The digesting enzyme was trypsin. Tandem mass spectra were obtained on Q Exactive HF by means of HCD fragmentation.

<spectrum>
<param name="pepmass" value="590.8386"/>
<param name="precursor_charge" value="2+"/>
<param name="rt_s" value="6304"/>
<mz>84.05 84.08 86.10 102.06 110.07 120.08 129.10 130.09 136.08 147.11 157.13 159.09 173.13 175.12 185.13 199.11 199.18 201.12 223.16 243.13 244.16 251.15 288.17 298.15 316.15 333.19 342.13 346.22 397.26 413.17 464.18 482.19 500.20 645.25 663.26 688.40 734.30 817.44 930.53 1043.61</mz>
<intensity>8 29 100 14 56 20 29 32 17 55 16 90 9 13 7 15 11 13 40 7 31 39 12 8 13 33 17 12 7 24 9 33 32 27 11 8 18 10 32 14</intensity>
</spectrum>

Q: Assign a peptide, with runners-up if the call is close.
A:
  HLLELIESAR | almost certain, 99%

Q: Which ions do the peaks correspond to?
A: y1 (175.12), y3 (333.19), y6 (688.40), y7 (817.44), y8 (930.53), y9 (1043.61), b2 (251.15), b3-H2O (346.22), a2 (223.16), imm. E-H2O (84.05), imm. L/I (86.10), imm. E (102.06), imm. H (110.07)

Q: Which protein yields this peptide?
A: Vesicle-fusing ATPase (nsf-1, Q94392, Caenorhabditis elegans), residues 791 to 800.

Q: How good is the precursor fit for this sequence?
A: +1.2 ppm, based on a calculated m/z of 590.8379.

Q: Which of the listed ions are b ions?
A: b2.

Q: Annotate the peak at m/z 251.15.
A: It is b2 at m/z 251.15: the first 2 residues (HL), charge 1+.